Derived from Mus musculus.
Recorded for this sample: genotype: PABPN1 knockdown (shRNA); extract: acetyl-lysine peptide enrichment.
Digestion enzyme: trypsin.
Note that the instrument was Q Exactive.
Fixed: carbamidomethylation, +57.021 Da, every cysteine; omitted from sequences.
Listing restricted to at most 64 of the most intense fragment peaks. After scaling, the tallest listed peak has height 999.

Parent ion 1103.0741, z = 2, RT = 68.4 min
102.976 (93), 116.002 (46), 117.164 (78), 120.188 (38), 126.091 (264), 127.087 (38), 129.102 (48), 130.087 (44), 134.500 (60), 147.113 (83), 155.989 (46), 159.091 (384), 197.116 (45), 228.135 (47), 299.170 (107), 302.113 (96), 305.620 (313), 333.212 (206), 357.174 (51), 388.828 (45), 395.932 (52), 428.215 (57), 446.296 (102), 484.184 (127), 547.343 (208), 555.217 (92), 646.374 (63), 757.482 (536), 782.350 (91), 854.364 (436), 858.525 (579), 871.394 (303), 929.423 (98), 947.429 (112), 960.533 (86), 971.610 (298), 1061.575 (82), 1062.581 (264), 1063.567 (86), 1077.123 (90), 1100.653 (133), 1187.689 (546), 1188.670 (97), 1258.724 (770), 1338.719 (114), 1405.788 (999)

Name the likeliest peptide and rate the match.
EAWDAGK(ac)FASEITPITISVK (confident)

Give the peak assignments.
- y13, 1405.79
- y12, 1258.72
- y8, 858.53
- y11, 1187.69
- y7, 757.48
- immonium W, 159.09
- y9, 971.61
- immonium K(ac)-NH3, 126.09
- y5, 547.34
- y3, 333.21
- y10, 1100.65
- b4-H2O, 484.18
- b8, 947.43
- int. AGK(ac), 299.17
- y4, 446.30
- int. WD, 302.11
- b5-H2O, 555.22
- b7-H2O, 782.35
- y1, 147.11
- y1-H2O, 129.10
- int. GK(ac), 228.14
- y1-NH3, 130.09